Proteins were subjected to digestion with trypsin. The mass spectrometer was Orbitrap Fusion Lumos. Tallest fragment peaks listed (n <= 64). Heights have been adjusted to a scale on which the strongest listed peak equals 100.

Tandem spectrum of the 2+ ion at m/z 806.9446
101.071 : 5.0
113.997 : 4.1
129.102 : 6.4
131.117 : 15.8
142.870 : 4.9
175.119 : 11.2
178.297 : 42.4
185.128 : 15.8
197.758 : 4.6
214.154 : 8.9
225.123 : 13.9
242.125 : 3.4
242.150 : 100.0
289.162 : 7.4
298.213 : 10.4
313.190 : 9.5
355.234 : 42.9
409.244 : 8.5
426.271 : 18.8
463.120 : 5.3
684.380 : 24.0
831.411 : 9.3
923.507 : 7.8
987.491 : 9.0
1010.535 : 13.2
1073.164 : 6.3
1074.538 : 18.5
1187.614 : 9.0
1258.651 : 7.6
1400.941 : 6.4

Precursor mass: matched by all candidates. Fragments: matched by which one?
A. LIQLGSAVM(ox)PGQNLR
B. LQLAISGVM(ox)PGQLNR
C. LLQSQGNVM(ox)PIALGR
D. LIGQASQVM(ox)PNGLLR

B, that is, LQLAISGVM(ox)PGQLNR. Matched b and y ions stand at 5 for A, 11 for B, 4 for C and 1 for D.

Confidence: 0.99
Annotation: 175.119: y1, 289.162: y2, 684.380: y6, 831.411: y7, 987.491: y9, 1074.538: y10, 1187.614: y11, 1258.651: y12, 242.150: b2, 355.234: b3, 426.271: b4, 923.507: y9-CH4SO, 1010.535: y10-CH4SO, 225.123: b2-NH3, 409.244: b4-NH3, 214.154: a2, 185.128: internal LA, 298.213: internal LAI, 101.071: Imm-Q